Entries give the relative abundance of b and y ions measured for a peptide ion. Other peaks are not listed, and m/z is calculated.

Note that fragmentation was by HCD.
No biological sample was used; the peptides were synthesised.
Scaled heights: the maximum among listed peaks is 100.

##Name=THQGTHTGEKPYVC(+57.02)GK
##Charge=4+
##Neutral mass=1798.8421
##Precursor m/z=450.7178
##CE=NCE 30
147.113,"38" [y1]
239.114,"87" [b2]
362.178,"69" [y6++]
364.165,"31" [y3]
463.233,"56" [y4]
519.258,"36" [y9++]
569.782,"100" [y10++]
626.297,"41" [y5]
723.349,"68" [y6]

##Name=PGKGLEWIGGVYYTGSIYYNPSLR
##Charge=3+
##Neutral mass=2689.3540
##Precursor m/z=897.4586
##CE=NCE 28
155.081,"3" [b2]
175.119,"7" [y1]
283.176,"5" [b3]
453.282,"5" [b5]
472.288,"29" [y4]
582.325,"8" [b6]
586.331,"24" [y5]
629.335,"6" [b12++]
749.394,"59" [y6]
761.390,"6" [b14++]
768.404,"16" [b7]
833.417,"13" [b16++]
881.488,"17" [b8]
912.457,"100" [y7]
938.509,"8" [b9]
995.531,"8" [b10]
1025.542,"23" [y8]
1112.573,"17" [y9]
1169.595,"42" [y10]
1257.663,"9" [b12]
1270.643,"31" [y11]
1420.726,"8" [b13]
1433.706,"10" [y12]

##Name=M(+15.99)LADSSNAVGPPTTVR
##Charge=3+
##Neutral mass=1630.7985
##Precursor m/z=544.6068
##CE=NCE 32
175.119,"16" [y1]
261.127,"9" [b2]
274.187,"6" [y2]
287.171,"6" [y5++]
332.164,"11" [b3]
335.698,"58" [y6++]
447.191,"10" [b4]
534.223,"11" [b5]
573.336,"57" [y5]
621.255,"4" [b6]
670.388,"44" [y6]
727.410,"100" [y7]
735.298,"28" [b7]
806.335,"40" [b8]
826.478,"10" [y8]
905.403,"3" [b9]

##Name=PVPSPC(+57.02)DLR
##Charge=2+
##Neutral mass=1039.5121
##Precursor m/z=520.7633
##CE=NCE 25
175.119,"1" [y1]
197.128,"37" [b2]
288.203,"11" [y2]
294.181,"1" [b3]
330.660,"5" [y5++]
374.176,"1" [y6++]
381.213,"1" [b4]
422.703,"93" [y7++]
472.237,"4" [y8++]
660.313,"12" [y5]
747.345,"4" [y6]
753.324,"2" [b7]
844.398,"100" [y7]
943.467,"1" [y8]

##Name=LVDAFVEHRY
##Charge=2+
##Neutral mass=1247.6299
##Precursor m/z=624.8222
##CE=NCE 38
182.081,"6" [y1]
213.160,"30" [b2]
328.187,"42" [b3]
338.182,"16" [y2]
352.180,"5" [y5++]
399.224,"7" [b4]
425.714,"7" [y6++]
461.233,"2" [y7++]
475.241,"73" [y3]
518.746,"2" [y8++]
546.292,"2" [b5]
568.280,"1" [y9++]
604.284,"45" [y4]
703.352,"56" [y5]
850.421,"46" [y6]
921.458,"57" [y7]
1036.485,"100" [y8]
1135.553,"12" [y9]

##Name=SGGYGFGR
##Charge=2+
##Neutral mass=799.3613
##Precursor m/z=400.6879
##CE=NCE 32
145.061,"33" [b2]
175.119,"10" [y1]
202.082,"16" [b3]
232.140,"8" [y2]
300.150,"3" [y5++]
365.146,"1" [b4]
379.209,"13" [y3]
436.230,"100" [y4]
599.294,"22" [y5]
656.315,"35" [y6]
713.337,"20" [y7]

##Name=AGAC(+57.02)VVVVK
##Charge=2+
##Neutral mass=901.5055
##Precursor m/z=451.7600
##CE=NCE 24
129.066,"39" [b2]
147.113,"30" [y1]
200.103,"24" [b3]
246.181,"23" [y2]
345.250,"24" [y3]
352.212,"38" [y6++]
360.134,"9" [b4]
387.731,"62" [y7++]
416.241,"29" [y8++]
444.318,"32" [y4]
459.202,"9" [b5]
543.386,"71" [y5]
558.270,"13" [b6]
657.339,"13" [b7]
703.417,"100" [y6]
756.407,"3" [b8]
774.454,"48" [y7]
831.476,"49" [y8]

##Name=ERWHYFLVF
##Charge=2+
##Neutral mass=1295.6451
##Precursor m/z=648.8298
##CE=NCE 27
166.086,"9" [y1]
265.155,"12" [y2]
305.148,"1" [b4++]
378.239,"1" [y3]
386.680,"15" [b5++]
460.214,"61" [b6++]
472.230,"1" [b3]
516.756,"100" [b7++]
525.307,"1" [y4]
566.290,"36" [b8++]
609.289,"10" [b4]
772.353,"10" [b5]
919.421,"14" [b6]
1032.505,"20" [b7]
1131.573,"4" [b8]

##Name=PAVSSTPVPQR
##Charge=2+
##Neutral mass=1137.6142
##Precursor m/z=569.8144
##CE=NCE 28
169.097,"95" [b2]
175.119,"5" [y1]
268.166,"56" [b3]
303.178,"1" [y2]
355.198,"25" [b4]
400.230,"35" [y3]
442.230,"9" [b5]
485.769,"3" [y9++]
499.299,"1" [y4]
521.288,"1" [y10++]
543.277,"14" [b6]
596.352,"100" [y5]
640.330,"2" [b7]
697.399,"27" [y6]
739.398,"9" [b8]
784.431,"37" [y7]
836.451,"1" [b9]
871.463,"88" [y8]
964.510,"1" [b10]
970.532,"54" [y9]
1041.569,"18" [y10]

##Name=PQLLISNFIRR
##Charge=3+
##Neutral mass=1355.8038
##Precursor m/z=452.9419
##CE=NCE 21
175.119,"1" [y1]
226.119,"5" [b2]
296.190,"1" [y4++]
331.220,"1" [y2]
339.203,"1" [b3]
396.727,"1" [y6++]
444.304,"1" [y3]
452.287,"1" [b4]
453.269,"100" [y7++]
509.811,"5" [y8++]
565.371,"1" [b5]
566.353,"20" [y9++]
591.853,"1" [b10++]
630.383,"9" [y10++]
766.446,"1" [b7]

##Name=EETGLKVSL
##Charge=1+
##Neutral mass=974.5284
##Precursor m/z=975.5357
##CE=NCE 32
219.134,"5" [y2]
259.092,"24" [b2]
318.202,"2" [y3]
360.140,"9" [b3]
417.162,"54" [b4]
446.297,"63" [y4]
530.246,"61" [b5]
559.381,"6" [y5]
616.403,"6" [y6]
658.341,"18" [b6]
717.451,"7" [y7]
757.409,"100" [b7]
844.441,"23" [b8]

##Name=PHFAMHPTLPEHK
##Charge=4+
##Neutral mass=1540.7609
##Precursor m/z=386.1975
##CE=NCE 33
147.113,"79" [y1]
235.119,"100" [b2]
274.489,"10" [y7+++]
284.172,"64" [y2]
361.166,"35" [b6++]
377.192,"11" [b10+++]
411.229,"10" [y7++]
453.224,"29" [b4]
460.216,"17" [b8++]
510.267,"80" [y4]
584.265,"18" [b5]
721.324,"13" [b6]
724.399,"13" [y6]
821.452,"11" [y7]